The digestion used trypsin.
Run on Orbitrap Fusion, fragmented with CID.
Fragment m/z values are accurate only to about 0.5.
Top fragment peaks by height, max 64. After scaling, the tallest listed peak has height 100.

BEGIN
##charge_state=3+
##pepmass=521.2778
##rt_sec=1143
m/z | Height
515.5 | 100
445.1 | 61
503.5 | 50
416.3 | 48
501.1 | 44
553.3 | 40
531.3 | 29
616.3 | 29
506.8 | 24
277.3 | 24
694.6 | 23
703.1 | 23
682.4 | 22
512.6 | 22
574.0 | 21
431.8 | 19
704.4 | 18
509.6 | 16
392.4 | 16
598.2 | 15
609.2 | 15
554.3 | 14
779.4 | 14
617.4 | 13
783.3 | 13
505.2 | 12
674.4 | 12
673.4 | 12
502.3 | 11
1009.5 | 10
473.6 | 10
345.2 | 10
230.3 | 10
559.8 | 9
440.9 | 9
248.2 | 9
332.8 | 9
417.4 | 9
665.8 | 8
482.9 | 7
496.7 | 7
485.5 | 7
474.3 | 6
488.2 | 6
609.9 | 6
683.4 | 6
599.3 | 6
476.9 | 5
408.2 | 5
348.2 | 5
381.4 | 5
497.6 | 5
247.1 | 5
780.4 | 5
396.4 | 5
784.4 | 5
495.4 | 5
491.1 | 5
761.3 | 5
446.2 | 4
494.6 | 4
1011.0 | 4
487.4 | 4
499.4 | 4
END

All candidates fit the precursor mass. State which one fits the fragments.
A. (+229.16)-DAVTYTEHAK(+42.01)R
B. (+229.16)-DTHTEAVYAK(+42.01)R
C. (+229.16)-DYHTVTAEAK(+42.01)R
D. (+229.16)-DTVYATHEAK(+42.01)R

(+229.16)-DAVTYTEHAK(+42.01)R, candidate A.

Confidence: 0.99
Fragment matches:
y4++	277.3
y5-H2O++	332.8
y2+	345.2
b5-H2O++	381.4
y6++	392.4
y3+ or b2+	416.3
b6-H2O++	431.8
b6++	440.9
y7++	473.6
a3+	487.4
b7++	505.2
y4+	553.3
y4+ isotope	554.3
y9++ or b8++	574.0
b4-H2O+	598.2
b4-H2O+ isotope	599.3
y10++ or b9++	609.2
b4+	616.3
b4+ isotope	617.4
y5+	682.4
y5+ isotope	683.4
b10++	694.6
b5+	779.4
b5+ isotope	780.4
y6+	783.3
y6+ isotope	784.4
b7+	1009.5